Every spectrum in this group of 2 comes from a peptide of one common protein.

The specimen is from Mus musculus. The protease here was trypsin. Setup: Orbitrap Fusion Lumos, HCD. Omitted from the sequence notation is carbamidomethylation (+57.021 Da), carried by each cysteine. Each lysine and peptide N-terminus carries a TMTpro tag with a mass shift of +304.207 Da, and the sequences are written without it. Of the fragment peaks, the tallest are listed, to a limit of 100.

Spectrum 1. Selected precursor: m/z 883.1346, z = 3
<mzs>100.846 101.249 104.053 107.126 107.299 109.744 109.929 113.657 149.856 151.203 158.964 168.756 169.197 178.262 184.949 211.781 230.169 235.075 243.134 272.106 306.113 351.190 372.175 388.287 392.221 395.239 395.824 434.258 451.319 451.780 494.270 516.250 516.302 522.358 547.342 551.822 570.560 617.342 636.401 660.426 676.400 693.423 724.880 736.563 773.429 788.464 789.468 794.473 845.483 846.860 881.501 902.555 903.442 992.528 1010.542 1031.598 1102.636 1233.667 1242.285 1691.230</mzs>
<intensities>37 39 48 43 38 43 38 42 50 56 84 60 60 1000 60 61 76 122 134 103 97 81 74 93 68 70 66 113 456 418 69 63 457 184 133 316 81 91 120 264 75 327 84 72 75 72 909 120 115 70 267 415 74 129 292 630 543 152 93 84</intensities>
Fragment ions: 104.053 (imm M), 235.075 (SM(ox) internal), 243.134 (LE internal), 306.113 (SM(ox)A internal), 372.175 (ELE internal), 434.258 (b1), 451.319 (y1), 522.358 (y2), 547.342 (b2), 636.401 (y3), 660.426 (b3), 676.400 (y4-NH3), 693.423 (y4), 789.468 (b4), 794.473 (y5), 881.501 (y6), 902.555 (b5), 992.528 (y7-H2O), 1010.542 (y7), 1031.598 (b6), 1102.636 (b7), 1233.667 (b8)
Peptide: ELLELEAMSM(ox)AVESTGNAK
Probability: 98%

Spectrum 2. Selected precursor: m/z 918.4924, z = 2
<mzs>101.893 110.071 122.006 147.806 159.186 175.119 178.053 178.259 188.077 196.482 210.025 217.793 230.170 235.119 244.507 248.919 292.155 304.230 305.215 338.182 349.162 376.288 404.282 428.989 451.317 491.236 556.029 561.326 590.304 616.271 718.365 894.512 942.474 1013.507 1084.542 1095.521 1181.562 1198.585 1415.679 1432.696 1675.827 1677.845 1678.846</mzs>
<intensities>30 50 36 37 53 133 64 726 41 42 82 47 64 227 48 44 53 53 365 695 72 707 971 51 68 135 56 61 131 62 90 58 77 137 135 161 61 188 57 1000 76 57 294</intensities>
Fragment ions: 110.071 (imm H), 175.119 (y1), 235.119 (PH internal), 305.215 (whole tag), 338.182 (y2), 349.162 (PHN internal), 376.288 (a1), 404.282 (b1), 491.236 (PHNAA internal), 561.326 (b8++), 590.304 (PHNAAV internal), 616.271 (y4), 894.512 (b6), 942.474 (y7), 1013.507 (y8), 1084.542 (y9), 1181.562 (y10-NH3), 1198.585 (y10), 1415.679 (y12-NH3), 1432.696 (y12)
Peptide: VPHNAAVQVYDYR
Probability: 99%

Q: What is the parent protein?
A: Major vault protein (Mvp, Q9EQK5).

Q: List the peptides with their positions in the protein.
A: VPHNAAVQVYDYR (462-474), ELLELEAMSMAVESTGNAK (705-723).

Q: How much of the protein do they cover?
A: Coverage 4% (32/861 residues).